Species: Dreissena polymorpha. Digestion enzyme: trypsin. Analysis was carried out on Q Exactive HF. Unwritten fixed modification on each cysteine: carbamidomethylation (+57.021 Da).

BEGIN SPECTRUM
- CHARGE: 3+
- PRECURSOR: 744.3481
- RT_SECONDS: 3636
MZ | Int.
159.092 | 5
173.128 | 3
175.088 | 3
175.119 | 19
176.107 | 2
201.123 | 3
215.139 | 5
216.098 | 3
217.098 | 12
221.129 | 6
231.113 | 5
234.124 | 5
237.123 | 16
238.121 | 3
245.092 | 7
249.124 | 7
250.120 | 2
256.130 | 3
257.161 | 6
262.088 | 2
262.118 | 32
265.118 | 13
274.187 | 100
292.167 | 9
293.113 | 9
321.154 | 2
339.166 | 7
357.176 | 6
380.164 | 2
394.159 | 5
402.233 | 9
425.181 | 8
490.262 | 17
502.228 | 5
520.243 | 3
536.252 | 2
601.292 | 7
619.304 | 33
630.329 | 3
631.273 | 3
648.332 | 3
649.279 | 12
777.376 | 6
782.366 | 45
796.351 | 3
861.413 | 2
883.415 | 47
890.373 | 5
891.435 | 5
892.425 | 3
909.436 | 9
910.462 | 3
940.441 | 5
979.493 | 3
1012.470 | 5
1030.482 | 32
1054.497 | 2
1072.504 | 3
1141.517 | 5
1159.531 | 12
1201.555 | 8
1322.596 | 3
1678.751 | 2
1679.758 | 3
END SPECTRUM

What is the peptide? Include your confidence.
#1 FNYKPGTTYEFTYETDVR (0.99)

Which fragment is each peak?
175.119: y(1)
221.129: internal FT-CO
231.113: internal FT-H2O
234.124: a(2)
237.123: y(4)-NH3++
245.092: b(2)-NH3
249.124: internal FT
256.130: internal PGT
257.161: y(2)-NH3
262.118: b(2)
265.118: internal TY
274.187: y(2)
292.167: internal YK
293.113: internal YE
357.176: internal PGTT
394.159: internal TYE
425.181: b(3)
490.262: y(4)
520.243: internal PGTTY
536.252: b(4)-NH3
601.292: y(5)-H2O
619.304: y(5)
649.279: internal PGTTYE
782.366: y(6)
883.415: y(7)
891.435: b(8)-H2O
892.425: b(8)-NH3
1012.470: y(8)-H2O
1030.482: y(8)
1054.497: b(9)-H2O
1072.504: b(9)
1141.517: y(9)-H2O
1159.531: y(9)
1201.555: b(10)
1322.596: y(10)
1678.751: y(14)
1679.758: y(14) 13C

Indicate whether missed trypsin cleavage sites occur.
No missed sites.

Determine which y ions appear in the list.
y1, y2, y4, y5, y6, y7, y8, y9, y10 and y14.

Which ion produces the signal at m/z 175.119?
The peak at m/z 175.119 comes from y(1), that is, the last residue (R), charge 1+.